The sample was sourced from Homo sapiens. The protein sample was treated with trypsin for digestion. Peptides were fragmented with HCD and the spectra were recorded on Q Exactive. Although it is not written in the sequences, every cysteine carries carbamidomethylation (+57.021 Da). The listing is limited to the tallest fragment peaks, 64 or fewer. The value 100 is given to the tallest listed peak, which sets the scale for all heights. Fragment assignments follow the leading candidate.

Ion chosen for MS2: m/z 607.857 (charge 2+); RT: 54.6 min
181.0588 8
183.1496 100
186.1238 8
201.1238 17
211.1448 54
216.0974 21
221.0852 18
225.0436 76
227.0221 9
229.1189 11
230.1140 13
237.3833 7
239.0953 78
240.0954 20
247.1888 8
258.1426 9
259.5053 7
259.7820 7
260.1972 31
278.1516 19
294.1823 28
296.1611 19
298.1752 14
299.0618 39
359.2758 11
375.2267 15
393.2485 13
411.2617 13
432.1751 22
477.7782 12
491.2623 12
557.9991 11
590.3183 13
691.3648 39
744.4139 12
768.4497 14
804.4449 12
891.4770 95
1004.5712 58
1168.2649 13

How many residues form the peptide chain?
Peptide length = 11 residues.

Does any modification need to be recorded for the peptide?
Modifications to report: none.

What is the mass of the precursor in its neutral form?
Result 1213.699 Da; calc: (m/z − 1.00728) × 2.

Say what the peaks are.
y2 +LK at 260.1972; y3 +D at 375.2267; y5 +NT at 590.3183; y6 +T at 691.3648; y7 +L at 804.4449; y8 +S at 891.4770; y9 +I at 1004.5712; b2 +LP at 211.1448; b4 +IS at 411.2617; b4-H2O at 393.2485; a2 at 183.1496; internal-IS at 201.1238; internal-TN at 216.0974; internal-DL at 229.1189; internal-PIS at 298.1752; internal-TNTD at 432.1751

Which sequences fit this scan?
1) LPISLTNTDLK (confidence 99%)